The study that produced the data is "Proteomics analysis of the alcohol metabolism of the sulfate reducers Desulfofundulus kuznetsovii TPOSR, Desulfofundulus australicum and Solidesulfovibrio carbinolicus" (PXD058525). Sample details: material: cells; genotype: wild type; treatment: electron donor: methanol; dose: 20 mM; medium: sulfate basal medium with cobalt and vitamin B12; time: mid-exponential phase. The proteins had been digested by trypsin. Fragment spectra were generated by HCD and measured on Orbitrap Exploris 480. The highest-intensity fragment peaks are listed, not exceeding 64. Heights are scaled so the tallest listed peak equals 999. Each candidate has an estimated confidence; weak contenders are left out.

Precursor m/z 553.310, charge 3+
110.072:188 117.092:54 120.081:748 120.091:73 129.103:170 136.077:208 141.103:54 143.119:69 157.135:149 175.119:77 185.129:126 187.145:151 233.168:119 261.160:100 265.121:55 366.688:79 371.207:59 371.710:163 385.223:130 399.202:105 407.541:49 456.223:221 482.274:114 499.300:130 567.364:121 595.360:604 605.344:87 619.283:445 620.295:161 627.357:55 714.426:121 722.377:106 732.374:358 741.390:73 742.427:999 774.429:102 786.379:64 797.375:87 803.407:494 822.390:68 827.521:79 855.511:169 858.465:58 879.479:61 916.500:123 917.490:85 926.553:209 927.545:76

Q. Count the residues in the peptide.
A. Peptide length = 14 residues.

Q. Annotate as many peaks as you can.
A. 399.202: y(3) +HDK, 456.223: y(4) +G, 619.283: y(5) +Y, 732.374: y(6) +L, 366.688: y(6)++, 803.407: y(7) +A, 916.500: y(8) +L, 385.223: b(3) +RVE, 482.274: b(4) +P, 595.360: b(5) +L, 742.427: b(6) +F, 371.710: b(6)++, 855.511: b(7) +L, 926.553: b(8) +A, 129.103: y(1)-H2O, 786.379: y(7)-NH3, 567.364: a(5), 827.521: a(7), 157.135: internal-LA-CO, 185.129: internal-LA, 233.168: internal-LF-CO, 261.160: internal-LF, 110.072: immonium H, 120.081: immonium F, 136.077: immonium Y

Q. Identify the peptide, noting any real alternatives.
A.
1. RVEPLFLALYGHDK (0.99)